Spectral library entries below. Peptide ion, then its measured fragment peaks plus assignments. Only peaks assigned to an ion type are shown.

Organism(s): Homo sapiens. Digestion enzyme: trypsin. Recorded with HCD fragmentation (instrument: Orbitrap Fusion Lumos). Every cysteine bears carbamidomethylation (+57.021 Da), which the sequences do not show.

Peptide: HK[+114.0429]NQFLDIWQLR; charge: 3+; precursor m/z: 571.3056
159.091 | 0.11 "imm W"
175.118 | 0.09 "y1"
182.091 | 0.08 "b2-NH3^2+"
243.107 | 0.04 "int(NQ)"
288.203 | 0.08 "y2"
293.161 | 0.04 "y4-NH3^2+"
303.144 | 0.07 "b4-NH3^2+"
315.143 | 0.05 "int(WQ)"
376.185 | 0.09 "b5-H2O^2+"
376.677 | 0.08 "b5-NH3^2+"
380.204 | 0.07 "b2"
385.190 | 0.10 "b5^2+"
416.262 | 0.20 "y3"
432.727 | 0.04 "b6-H2O^2+"
476.238 | 0.04 "b3-H2O"
485.245 | 0.04 "int(K[+114.0429]NQ)"
499.243 | 0.09 "b7^2+"
602.340 | 0.73 "y4"
622.306 | 0.14 "b4"
715.423 | 0.42 "y5"
752.346 | 0.05 "b5-NH3"
769.374 | 0.23 "b5"
830.451 | 1.00 "y6"
882.455 | 0.06 "b6"
943.535 | 0.39 "y7"
997.484 | 0.17 "b7"
1090.607 | 0.05 "y8"
Posterior probability: 99%